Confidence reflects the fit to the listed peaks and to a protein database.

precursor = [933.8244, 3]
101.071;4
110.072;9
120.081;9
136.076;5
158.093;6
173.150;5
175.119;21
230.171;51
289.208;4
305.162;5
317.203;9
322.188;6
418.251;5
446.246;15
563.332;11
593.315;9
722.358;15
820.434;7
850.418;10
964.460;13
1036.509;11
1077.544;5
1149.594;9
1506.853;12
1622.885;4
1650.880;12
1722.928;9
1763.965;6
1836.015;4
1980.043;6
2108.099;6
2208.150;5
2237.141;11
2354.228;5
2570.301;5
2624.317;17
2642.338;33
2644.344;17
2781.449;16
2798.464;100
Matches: {"(tmt)-SEFEQNLSEK(tmt)LSEQELQFR": "99%"}
Modifications: a TMT 6/10/11-plex tag on the N-terminus and a TMT 6/10/11-plex tag on K10 | Elemental formula: C117[13C]8H197N29[15N]2O41 | Calculated mass: 2798.4492 Da | Mass error: +0.8 ppm | Backbone bonds with an ion: 15 of 18 | Protein match: MICOS complex subunit MIC60 (IMMT, Q16891) | Residues: 507-525 | Observed mass: 2798.451 Da | Residues whose order the peaks leave open: S8-E9, S12-E13, L16-Q17
Assignments: 101.07 -> immonium Q, 120.08 -> immonium F, 158.09 -> y1-NH3, 175.12 -> y1, 230.17 -> whole tag, 289.21 -> a1, 305.16 -> y2-NH3, 317.20 -> b1, 322.19 -> y2, 418.25 -> a2, 446.25 -> b2, 563.33 -> y4, 593.32 -> b3, 722.36 -> b4, 820.43 -> y6, 850.42 -> b5, 964.46 -> b6, 1036.51 -> y8, 1077.54 -> b7, 1149.59 -> y9, 1506.85 -> y10, 1622.89 -> a10, 1650.88 -> b10, 1722.93 -> y12, 1763.97 -> b11, 1836.02 -> y13, 1980.04 -> b13, 2108.10 -> b14, 2237.14 -> b15, 2354.23 -> y17

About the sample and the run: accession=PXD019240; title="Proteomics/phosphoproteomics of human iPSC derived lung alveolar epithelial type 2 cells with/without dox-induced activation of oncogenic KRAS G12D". Sample source (organism): Homo sapiens. Sample conditions: strain: iPSC line with NKX2-1 GFP and SFTPC tdTomato reporters; material: iPSC-derived alveolar epithelial type 2 cells; genotype: doxycycline-inducible KRAS G12D in AAVS1; extract: whole proteome; tmt mix: doxycycline vs vehicle. The proteins were cleaved with trypsin. Spectra were acquired on Q Exactive HF-X. Fragments with a clear isotope pattern were recalculated as singly charged ions.